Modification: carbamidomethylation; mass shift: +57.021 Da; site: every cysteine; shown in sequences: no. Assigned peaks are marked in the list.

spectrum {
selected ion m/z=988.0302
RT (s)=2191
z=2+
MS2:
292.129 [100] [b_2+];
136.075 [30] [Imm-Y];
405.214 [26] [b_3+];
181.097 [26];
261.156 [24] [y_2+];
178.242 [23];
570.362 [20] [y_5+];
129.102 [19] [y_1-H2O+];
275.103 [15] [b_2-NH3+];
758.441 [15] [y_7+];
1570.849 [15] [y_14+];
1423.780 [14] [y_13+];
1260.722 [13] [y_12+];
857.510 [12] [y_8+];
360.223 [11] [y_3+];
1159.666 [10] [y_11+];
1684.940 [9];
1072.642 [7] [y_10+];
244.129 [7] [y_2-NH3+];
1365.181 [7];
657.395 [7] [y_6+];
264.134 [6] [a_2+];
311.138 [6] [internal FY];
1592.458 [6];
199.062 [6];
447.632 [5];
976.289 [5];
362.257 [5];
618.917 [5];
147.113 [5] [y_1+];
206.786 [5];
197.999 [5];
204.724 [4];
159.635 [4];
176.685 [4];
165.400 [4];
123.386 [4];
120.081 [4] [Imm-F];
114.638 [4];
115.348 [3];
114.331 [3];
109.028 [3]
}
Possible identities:
1. YQIFYTSSKVTSPIVNK (confidence 0.99)
Calculated monoisotopic mass: 1974.0462 Da; Matched intensity: 72%; Backbone bonds with an ion: 13 of 16; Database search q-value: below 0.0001; Observed mass: 1974.046 Da; Residues whose order the peaks leave open: Y1-Q2, S8-K9, P13-I14

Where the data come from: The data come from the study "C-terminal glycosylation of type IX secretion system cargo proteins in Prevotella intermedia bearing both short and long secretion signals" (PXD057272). Source species: Prevotella intermedia ATCC 25611 = DSM 20706. Conditions of this sample: strain: ATCC 25611; medium: brain-heart infusion and tryptic soy broth with hemin, vitamin K and cysteine; time: 24 h growth. Cleaved with trypsin. Data were collected on Orbitrap Fusion Lumos.